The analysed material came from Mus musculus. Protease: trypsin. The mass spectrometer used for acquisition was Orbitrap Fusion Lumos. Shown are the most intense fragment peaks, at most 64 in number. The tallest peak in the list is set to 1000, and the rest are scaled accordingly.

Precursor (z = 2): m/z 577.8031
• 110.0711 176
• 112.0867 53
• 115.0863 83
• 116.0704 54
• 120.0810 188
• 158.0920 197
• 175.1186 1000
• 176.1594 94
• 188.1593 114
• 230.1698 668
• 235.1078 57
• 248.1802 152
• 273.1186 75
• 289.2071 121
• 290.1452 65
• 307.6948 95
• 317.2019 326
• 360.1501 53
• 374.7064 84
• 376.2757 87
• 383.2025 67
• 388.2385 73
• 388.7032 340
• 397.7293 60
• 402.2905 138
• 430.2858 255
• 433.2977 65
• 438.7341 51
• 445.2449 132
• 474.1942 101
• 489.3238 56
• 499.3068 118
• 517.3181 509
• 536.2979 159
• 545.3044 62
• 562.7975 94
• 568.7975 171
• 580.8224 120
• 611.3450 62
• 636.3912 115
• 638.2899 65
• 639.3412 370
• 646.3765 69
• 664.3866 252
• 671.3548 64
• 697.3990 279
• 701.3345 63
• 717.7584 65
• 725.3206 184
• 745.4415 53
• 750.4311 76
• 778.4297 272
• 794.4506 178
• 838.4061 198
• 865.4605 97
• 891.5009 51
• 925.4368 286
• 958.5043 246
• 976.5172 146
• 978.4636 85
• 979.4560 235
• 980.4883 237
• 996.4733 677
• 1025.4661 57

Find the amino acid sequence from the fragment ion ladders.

Precursor (2+) at m/z 577.8031: neutral mass 1153.592 Da.

y series (read from the C-terminus; start 19.018, water plus a proton):
y1 175.1186: +156.1008 = R
y2 290.1452: +115.0266 = D
y ion 638.2899: +348.1447 = an open gap
y ion 725.3206: +87.0307 = S
y ion 838.4061: +113.0855 = L/I
End of the y ladder to MH+: 316.19 = S with the terminal +229.16

b ladder, read from the N-terminal end, beginning with a proton (1.007):
b1 317.2019: +316.1946 = S with the terminal +229.16
b2 430.2858: +113.0839 = L/I
b3 517.3181: +87.0323 = S
b4 664.3866: +147.0685 = F
b5 778.4297: +114.0431 = N
b6 865.4605: +87.0308 = S
b7 980.4883: +115.0278 = D
Delta mass, final b ion to full peptide (MH+ minus water): 156.10 = R

Peptide: [TMT6plex]-SLSFNSDR | calculated mass: 1153.593 Da. Telling L from I takes more than these masses.

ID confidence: secure
Fragment ions: {"y_1": 175.1186, "y_2": 290.1452, "y_5": 638.2899, "y_6": 725.3206, "y_7": 838.4061, "b_1": 317.2019, "b_2": 430.2858, "b_3": 517.3181, "b_4": 664.3866, "b_5": 778.4297, "b_6": 865.4605, "b_7": 980.4883, "y_1-NH3": 158.0920, "y_2-NH3": 273.1186, "y_3-NH3": 360.1501, "y_4-NH3": 474.1942, "b_3-H2O": 499.3068, "b_4-H2O": 646.3765, "a_1": 289.2071, "a_2": 402.2905, "a_3": 489.3238, "a_4": 636.3912, "a_5": 750.4311, "p-H2O++": 568.7975, "internal SF": 235.1078, "Imm-R-NH3": 112.0867, "Imm-F": 120.0810, "whole tag": 230.1698}